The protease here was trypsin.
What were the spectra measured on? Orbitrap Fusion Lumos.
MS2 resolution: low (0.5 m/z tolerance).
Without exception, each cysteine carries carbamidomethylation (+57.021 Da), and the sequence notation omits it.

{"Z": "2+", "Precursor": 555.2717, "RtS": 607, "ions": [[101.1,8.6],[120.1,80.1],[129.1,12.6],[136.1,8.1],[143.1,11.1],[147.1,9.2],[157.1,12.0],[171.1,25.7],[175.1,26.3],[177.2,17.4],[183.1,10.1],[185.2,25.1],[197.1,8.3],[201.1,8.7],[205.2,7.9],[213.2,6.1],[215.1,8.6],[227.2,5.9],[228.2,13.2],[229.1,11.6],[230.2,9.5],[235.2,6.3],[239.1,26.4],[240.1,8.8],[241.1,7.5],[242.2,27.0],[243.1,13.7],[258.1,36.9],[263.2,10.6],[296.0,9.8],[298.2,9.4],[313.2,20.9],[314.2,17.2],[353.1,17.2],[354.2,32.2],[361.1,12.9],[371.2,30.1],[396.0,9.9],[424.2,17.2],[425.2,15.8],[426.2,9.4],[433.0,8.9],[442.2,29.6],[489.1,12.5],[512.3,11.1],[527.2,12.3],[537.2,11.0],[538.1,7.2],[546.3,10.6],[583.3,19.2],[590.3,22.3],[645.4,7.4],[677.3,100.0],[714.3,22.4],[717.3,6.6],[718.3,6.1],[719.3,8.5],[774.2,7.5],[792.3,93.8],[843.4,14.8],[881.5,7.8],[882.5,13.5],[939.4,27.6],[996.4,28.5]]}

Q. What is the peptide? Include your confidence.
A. {"IGFDSTQWR": "99%"}

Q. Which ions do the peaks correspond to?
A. 120.1 is imm F | 143.1 is a2 | 157.1 is y1-H2O | 171.1 is b2 | 175.1 is y1 | 361.1 is y2 | 489.1 is y3 | 546.3 is p-H2O²⁺ | 590.3 is y4 | 677.3 is y5 | 774.2 is y6-H2O | 792.3 is y6 | 939.4 is y7 | 996.4 is y8

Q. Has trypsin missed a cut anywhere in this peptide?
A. Missed sites: 0.

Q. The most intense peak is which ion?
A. m/z 677.3 is assigned as y5, that is, the last 5 residues (STQWR), charge 1+.